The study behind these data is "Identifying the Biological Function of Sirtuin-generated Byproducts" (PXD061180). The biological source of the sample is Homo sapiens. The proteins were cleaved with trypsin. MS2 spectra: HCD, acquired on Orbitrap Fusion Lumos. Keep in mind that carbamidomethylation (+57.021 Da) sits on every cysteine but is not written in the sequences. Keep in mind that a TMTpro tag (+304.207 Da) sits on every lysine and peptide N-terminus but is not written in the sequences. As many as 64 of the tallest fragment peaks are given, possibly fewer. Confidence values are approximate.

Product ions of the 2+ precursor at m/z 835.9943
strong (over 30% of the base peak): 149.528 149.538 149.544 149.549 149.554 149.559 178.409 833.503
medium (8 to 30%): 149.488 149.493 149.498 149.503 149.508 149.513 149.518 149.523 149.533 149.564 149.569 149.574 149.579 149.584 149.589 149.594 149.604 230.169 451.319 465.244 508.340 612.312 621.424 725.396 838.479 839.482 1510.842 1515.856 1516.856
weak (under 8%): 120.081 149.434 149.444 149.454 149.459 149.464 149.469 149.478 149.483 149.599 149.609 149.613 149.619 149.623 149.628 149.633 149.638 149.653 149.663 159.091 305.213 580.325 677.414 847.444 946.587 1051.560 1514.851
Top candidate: CFILPDLGK [0.90]
Modifications: only the fixed ones; Calculated mass: 1669.9722 Da; Precursor error: +1.1 ppm; Cleavages seen: 7 of 8; Source protein: Alpha-1-antiproteinase (SERPINA1, P34955); Organism: Bos taurus; Measured neutral mass: 1669.974 Da
Ions assigned:
* 451.319 = y1+ +K
* 508.340 = y2+ +G
* 621.424 = y3+ +L
* 833.503 = y5+ +PD
* 946.587 = y6+ +L
* 465.244 = b1+ +C
* 612.312 = b2+ +F
* 725.396 = b3+ +I
* 838.479 = b4+ +L
* 120.081 = imm F
* 305.213 = whole tag
* 839.482 = b4+ iso1